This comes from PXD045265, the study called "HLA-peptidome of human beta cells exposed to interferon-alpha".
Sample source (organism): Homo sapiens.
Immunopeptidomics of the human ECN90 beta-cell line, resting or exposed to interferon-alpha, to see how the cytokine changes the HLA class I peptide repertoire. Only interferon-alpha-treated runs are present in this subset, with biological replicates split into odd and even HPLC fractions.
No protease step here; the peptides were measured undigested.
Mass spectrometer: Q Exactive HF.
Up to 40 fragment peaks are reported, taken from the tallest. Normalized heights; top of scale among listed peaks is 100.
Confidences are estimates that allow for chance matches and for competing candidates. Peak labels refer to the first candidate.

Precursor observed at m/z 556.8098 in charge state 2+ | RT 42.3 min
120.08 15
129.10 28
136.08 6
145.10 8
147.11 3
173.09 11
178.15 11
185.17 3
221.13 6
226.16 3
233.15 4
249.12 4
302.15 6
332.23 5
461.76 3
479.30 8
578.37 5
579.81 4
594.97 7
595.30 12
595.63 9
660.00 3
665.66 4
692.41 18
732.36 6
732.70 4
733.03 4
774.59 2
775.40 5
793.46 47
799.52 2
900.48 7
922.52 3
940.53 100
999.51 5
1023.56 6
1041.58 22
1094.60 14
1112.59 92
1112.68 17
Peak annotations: 147.11 y1, 332.23 y3, 479.30 y4, 578.37 y5, 692.41 y6, 793.46 y7, 940.53 y8, 1041.58 y9, 173.09 b2, 129.10 y1-H2O, 922.52 y8-H2O, 461.76 y8-H2O++, 1023.56 y9-H2O, 302.15 b3-H2O, 145.10 a2, 221.13 int(TF-CO), 249.12 int(TF), 120.08 imm F
Sequences that fit:
1. ATFTNVFGKK, 0.99
Modifications: none; Theoretical neutral mass: 1111.6026 Da; Mass error: +2.2 ppm; Bonds covered: 8 of 9; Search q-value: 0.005; Source protein: Ankyrin repeat and KH domain-containing protein 1 (ANKHD1, Q8IWZ3); Protein positions: 1522-1531; Order not shown by the fragments: G8-K9